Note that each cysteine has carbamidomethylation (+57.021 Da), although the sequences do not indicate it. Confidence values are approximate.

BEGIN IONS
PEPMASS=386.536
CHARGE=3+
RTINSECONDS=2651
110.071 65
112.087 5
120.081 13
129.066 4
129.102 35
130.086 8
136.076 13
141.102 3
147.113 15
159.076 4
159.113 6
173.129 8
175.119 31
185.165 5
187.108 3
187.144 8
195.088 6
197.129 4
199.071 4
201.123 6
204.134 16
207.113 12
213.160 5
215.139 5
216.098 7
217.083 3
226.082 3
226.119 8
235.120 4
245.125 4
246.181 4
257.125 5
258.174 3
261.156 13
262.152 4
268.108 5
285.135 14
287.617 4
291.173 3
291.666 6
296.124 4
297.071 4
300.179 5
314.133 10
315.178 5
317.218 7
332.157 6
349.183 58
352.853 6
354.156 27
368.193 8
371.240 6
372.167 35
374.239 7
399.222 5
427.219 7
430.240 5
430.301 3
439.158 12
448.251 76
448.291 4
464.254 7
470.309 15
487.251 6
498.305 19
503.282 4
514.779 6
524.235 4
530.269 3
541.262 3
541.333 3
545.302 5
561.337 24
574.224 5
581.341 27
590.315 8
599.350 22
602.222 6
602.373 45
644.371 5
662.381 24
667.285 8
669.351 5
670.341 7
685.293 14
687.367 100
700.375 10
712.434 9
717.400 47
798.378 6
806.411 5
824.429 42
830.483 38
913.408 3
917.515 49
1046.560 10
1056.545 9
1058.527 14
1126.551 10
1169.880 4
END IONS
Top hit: VSFHPSEINK (99%)
Modifications: none
Intensity explained: 33%
Cleavages seen: 9 of 9
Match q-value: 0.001
Precursor neutral mass: 1156.586 Da
Stretches of unproven order: none
Ion assignments: 687.367 is y6, 110.071 is immonium H, 824.429 is y7, 129.102 is y1-H2O, 372.167 is int(SFH), 354.156 is int(SFH-H2O), 147.113 is y1, 1058.527 is y9, 120.081 is immonium F, 261.156 is y2, 314.133 is int(PSE), 590.315 is y5, 130.086 is y1-NH3, 427.219 is int(PSEI), 374.239 is y3, 670.341 is y6-NH3, 159.113 is a2, 806.411 is y7-H2O, 669.351 is y6-H2O, 296.124 is int(PSE-H2O), 503.282 is y4, 187.108 is b2, 541.262 is int(PSEIN)
Likely co-fragmented peptide: KGQAITLVSSR, 3+, precursor 387.23. Ions: 175.119 is y1, 262.152 is y2, 349.183 is y3, 448.251 is y4, 498.305 is b5, 561.337 is y5, 599.350 is b6, 662.381 is y6, 712.434 is b7

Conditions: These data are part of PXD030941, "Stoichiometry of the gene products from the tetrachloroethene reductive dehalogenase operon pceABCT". Digestion enzyme: trypsin. The mass spectrometer used for acquisition was Orbitrap Exploris 480.